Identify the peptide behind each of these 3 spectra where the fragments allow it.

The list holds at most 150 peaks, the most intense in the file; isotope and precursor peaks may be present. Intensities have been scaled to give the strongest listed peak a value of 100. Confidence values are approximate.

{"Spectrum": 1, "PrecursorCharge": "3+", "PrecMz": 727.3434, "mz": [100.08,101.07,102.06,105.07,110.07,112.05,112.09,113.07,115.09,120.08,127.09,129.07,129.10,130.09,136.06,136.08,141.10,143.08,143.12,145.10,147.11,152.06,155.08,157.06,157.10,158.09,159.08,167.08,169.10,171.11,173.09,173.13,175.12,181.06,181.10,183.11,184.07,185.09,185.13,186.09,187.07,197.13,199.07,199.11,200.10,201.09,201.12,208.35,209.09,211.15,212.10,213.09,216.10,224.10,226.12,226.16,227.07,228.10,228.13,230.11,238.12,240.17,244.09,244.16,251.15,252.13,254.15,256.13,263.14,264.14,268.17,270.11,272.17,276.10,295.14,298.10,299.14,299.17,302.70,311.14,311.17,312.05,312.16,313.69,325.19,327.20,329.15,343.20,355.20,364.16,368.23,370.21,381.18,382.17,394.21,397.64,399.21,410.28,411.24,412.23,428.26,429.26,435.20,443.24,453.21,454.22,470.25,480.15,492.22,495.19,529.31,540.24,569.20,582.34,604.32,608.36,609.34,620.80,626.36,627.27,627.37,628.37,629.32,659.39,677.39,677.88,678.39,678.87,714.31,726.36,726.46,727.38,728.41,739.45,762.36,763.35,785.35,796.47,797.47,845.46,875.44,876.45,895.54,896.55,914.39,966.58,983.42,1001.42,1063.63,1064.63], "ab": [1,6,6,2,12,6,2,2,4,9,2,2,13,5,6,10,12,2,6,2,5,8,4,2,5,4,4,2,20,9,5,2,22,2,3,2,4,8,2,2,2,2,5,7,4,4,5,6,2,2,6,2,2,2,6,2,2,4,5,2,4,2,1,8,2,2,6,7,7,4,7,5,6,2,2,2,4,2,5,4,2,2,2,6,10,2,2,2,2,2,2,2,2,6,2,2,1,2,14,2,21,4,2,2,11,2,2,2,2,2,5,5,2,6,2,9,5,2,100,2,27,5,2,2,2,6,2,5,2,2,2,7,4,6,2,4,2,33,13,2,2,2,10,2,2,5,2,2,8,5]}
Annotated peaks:
175.12 y_1
428.26 y_4
529.31 y_5
626.36 y_6
313.69 y_6²⁺
739.45 y_7
796.47 y_8
895.54 y_9
966.58 y_10
1063.63 y_11
173.09 b_2
158.09 y_1-NH3
411.24 y_4-NH3
608.36 y_6-H2O
609.34 y_6-NH3
155.08 b_2-H2O
329.15 b_4-H2O
145.10 a_2
212.10 int(SAA-H2O)
228.13 int(AVG)
230.11 int(SAA)
238.12 int(TPG-H2O)
254.15 int(PGV)
256.13 int(TPG)
268.17 int(PAV)
325.19 int(PAVG)
355.20 int(TPGV)
102.06 imm(E)
112.09 imm(R-NH3)
429.26 y_4 M+1
627.37 y_6 M+1
628.37 y_6 M+2
797.47 y_8 M+1
896.55 y_9 M+1
1064.63 y_11 M+1
Potential peptides:
  ATSSAASSSAES[+79.9663]PAVGIPTPGVR - weak
  ATSSAAS[+79.9663]SSAESPAVGIPTPGVR - very weak
  ATSS[+79.9663]AASSSAESPAVGIPTPGVR - very weak
  ATSSAASSS[+79.9663]AESPAVGIPTPGVR - very weak
Positional isomers that this scan does not fully resolve.
Observed mass: 2179.008 Da

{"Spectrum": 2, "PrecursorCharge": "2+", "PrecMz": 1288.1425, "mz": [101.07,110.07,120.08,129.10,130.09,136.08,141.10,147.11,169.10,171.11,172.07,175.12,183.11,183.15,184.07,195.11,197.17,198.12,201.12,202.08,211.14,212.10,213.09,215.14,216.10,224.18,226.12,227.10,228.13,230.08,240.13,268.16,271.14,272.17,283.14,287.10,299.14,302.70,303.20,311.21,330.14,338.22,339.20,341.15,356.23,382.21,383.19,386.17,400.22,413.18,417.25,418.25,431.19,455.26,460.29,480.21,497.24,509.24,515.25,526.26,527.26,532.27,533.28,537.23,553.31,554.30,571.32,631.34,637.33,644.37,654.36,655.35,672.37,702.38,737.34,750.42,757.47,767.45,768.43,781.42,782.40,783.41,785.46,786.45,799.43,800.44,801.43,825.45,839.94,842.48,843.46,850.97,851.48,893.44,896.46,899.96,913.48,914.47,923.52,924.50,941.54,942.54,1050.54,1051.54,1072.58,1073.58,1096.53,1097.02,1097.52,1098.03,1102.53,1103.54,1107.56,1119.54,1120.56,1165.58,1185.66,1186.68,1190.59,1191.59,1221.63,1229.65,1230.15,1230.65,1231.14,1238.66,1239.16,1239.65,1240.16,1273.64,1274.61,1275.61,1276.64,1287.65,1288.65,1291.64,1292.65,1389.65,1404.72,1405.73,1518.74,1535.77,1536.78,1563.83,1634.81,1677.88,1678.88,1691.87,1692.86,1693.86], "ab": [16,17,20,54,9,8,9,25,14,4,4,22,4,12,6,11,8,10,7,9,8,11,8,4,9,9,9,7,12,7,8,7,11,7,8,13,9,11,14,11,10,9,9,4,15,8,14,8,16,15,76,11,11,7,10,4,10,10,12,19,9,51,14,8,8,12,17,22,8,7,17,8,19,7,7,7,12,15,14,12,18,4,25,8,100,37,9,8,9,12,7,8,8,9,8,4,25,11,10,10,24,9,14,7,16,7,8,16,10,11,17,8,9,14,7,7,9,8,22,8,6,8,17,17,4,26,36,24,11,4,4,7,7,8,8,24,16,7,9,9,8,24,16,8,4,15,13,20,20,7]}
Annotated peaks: nothing assigned
Potential peptides: unidentified
Observed mass: 2574.270 Da

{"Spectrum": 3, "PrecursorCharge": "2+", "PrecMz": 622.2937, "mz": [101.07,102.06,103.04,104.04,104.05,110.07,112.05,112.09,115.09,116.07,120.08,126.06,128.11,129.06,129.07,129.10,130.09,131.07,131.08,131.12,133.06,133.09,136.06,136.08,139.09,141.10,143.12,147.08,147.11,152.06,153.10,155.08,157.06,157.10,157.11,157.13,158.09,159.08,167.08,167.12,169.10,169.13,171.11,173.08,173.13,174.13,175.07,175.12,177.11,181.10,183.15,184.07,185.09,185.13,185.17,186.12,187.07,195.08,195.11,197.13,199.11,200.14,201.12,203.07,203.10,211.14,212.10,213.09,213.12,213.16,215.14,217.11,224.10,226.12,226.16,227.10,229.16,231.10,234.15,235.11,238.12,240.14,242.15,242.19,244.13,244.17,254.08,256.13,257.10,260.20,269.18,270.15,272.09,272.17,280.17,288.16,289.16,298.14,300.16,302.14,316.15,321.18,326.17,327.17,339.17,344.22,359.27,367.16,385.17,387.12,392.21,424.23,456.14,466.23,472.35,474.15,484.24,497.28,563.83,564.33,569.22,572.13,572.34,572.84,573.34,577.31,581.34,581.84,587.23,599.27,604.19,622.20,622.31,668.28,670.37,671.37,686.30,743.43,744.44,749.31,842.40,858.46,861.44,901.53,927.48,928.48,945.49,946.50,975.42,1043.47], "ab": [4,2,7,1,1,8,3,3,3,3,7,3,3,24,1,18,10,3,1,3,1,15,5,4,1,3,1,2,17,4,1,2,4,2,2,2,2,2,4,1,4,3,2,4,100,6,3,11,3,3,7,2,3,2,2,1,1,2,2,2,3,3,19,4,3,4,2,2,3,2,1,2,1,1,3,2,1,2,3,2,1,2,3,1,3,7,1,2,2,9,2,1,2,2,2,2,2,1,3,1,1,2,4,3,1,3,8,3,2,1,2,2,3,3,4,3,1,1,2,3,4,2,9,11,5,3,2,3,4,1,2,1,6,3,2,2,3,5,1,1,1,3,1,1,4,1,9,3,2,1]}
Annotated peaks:
147.11 y_1
260.20 y_2
359.27 y_3
472.35 y_4
1043.47 y_9
201.12 b_2
288.16 b_3
129.10 y_1-H2O
130.09 y_1-NH3
242.19 y_2-H2O
743.43 y_7-H3PO4
858.46 y_8-H3PO4
945.49 y_9-H3PO4
270.15 b_3-H2O
385.17 b_4-H2O
173.13 a_2
298.14 int(LSD-H2O)
316.15 int(LSD)
174.13 a_2 M+1
744.44 y_7-H3PO4 M+1
946.50 y_9-H3PO4 M+1
Potential peptides:
  SLSDS[+79.9663]SDIVIK - weak
  SLSDSS[+79.9663]DIVIK - very weak
Positional isomers that this scan does not fully resolve.
Observed mass: 1242.573 Da

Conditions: The sample analysed here came from Neurospora crassa. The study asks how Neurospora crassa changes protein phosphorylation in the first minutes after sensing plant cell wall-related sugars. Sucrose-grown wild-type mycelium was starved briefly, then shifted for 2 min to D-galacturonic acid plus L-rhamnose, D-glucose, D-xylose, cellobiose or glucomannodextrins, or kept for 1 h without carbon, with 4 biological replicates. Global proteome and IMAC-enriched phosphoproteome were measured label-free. The measurements were made on Q Exactive.